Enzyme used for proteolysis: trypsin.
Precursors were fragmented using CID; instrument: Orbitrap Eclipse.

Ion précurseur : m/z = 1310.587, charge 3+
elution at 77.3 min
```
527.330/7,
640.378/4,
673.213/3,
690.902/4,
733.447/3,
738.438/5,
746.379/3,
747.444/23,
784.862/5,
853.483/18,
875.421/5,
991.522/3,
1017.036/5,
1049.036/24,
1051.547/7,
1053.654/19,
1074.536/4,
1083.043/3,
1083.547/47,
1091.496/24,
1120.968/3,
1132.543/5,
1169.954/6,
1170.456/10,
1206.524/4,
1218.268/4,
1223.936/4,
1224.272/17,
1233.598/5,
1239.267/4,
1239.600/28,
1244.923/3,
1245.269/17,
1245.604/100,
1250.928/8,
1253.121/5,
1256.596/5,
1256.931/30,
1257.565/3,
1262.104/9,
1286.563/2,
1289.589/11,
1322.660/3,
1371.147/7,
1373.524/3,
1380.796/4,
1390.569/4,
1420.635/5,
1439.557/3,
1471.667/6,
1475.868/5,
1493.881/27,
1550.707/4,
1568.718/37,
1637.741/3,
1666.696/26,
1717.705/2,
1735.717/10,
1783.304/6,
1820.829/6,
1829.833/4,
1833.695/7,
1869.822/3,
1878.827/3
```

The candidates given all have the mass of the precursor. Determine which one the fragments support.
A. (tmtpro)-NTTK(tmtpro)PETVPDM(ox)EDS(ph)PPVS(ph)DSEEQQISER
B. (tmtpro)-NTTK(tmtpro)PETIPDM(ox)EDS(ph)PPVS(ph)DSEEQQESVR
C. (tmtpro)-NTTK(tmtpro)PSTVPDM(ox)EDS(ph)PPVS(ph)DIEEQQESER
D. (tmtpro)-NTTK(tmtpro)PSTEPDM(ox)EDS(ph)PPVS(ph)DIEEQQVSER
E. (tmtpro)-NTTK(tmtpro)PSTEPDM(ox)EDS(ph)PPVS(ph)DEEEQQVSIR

Option B.

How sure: 99%
Assigned peaks:
ion	m/z
y6	746.379
y7 +E	875.421
y9 +SE	1091.496
y10 +D	1206.524
y11 +S(ph)	1373.524
y14 +PPV	1666.696
y15 +S(ph)	1833.695
b4	1053.654
b4++	527.330
b6++ +PE	640.378
b7 +T	1380.796
b7++	690.902
b8 +I	1493.881
b8++	747.444
b10++ +PD	853.483
b12++ +M(ox)E	991.522
b13++ +D	1049.036
b14++ +S(ph)	1132.543
y13-H3PO4	1471.667
y14-H3PO4	1568.718
y14-H3PO4++	784.862
y15-H3PO4	1735.717
y20-H3PO4++	1169.954
b8-H2O	1475.868
b8-H2O++	738.438
b14-H3PO4++	1083.547
b19-H3PO4++	1371.147
b27-NH3++	1869.822
y20-H3PO4++ M+1	1170.456